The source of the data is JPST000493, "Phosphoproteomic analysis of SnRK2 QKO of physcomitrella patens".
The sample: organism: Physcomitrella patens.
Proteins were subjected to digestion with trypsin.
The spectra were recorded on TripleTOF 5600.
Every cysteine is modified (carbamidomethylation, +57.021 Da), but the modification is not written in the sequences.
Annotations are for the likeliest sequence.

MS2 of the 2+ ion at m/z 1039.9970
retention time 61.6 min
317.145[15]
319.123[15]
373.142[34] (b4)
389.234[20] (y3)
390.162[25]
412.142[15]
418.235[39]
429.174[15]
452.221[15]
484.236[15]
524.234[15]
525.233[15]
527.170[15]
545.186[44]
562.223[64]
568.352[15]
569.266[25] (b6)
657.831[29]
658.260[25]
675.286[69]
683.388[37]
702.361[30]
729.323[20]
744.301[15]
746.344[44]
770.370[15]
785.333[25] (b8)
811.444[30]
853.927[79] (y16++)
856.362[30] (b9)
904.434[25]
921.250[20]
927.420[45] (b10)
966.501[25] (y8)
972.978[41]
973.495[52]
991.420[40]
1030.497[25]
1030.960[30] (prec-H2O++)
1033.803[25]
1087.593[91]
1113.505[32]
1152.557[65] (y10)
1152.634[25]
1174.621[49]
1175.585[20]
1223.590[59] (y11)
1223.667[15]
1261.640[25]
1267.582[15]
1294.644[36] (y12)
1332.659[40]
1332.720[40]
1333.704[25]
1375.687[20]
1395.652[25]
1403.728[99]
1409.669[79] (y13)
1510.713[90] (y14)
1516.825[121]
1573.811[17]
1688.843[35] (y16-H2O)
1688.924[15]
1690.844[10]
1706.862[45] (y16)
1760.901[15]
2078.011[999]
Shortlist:
#1 GEDAPVTDAAGEDTFTIIQ[+0.9840]K, 70%
Measured neutral mass: 2077.979 Da